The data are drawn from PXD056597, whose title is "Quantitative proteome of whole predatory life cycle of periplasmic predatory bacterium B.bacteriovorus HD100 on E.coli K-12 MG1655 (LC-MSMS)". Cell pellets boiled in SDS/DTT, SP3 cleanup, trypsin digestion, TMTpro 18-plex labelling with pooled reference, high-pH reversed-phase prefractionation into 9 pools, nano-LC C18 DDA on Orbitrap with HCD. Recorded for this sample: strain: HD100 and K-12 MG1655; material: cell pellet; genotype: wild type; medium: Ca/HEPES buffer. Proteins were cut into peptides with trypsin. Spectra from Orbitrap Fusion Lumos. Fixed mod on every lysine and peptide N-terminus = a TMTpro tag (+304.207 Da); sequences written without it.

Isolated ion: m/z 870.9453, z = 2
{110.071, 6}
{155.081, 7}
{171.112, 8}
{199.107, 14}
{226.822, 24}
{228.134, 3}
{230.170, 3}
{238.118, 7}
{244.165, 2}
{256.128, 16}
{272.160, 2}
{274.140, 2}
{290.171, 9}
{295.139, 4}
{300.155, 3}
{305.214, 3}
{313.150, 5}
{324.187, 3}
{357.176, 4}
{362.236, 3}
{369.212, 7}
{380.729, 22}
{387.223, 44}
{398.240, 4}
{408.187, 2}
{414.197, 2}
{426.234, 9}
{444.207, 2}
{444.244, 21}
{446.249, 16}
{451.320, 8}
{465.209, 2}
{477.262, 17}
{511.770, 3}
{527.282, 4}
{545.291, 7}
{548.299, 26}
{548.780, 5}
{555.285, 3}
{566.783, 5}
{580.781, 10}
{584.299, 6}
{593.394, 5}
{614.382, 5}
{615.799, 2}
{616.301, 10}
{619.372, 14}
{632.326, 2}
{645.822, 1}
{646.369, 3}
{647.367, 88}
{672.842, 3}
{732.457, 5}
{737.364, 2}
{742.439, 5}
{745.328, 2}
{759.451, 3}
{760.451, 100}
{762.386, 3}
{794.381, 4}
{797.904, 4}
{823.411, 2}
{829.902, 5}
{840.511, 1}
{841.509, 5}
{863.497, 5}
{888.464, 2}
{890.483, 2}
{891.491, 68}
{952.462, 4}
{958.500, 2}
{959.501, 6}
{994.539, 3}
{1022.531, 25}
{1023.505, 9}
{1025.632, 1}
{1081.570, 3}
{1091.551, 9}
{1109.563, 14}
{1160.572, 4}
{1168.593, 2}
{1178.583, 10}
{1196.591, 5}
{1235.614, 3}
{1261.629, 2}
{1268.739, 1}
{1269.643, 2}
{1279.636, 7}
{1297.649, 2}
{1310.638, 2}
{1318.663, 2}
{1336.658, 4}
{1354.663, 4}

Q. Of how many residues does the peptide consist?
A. A total of 15 residues.

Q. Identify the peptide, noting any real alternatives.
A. GDAVIMMSSTGPTGI, probability 0.99

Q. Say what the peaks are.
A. 760.451 = b5; 647.367 = b4; 891.491 = b6; 387.223 = y4; 548.299 = b3; 1022.531 = b7; 444.244 = y5; 477.262 = b2; 256.128 = internal TGP; 199.107 = internal PT; 619.372 = a4; 1109.563 = b8; 1178.583 = b9-18; 1091.551 = b8-18; 290.171 = y3; 426.234 = y5-18; 171.112 = y2-18; 545.291 = y6; 1279.636 = b10-18; 369.212 = y4-18; 238.118 = internal TGP-18; 155.081 = internal GP; 742.439 = b5-18; 732.457 = a5; 313.150 = internal GPTG; 1196.591 = b9; 863.497 = a6; 527.282 = y6-18; 1354.663 = b11; 1336.658 = b11-18; 357.176 = internal TGPT; 362.236 = b1; 1081.570 = a8; 305.214 = whole tag; 994.539 = a7; 272.160 = y3-18; 632.326 = y7; 1168.593 = a9; 1297.649 = b10; 1269.643 = a10

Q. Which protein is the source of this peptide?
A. MaoC family protein (maoC, Q6MPS9), residues 125 to 139.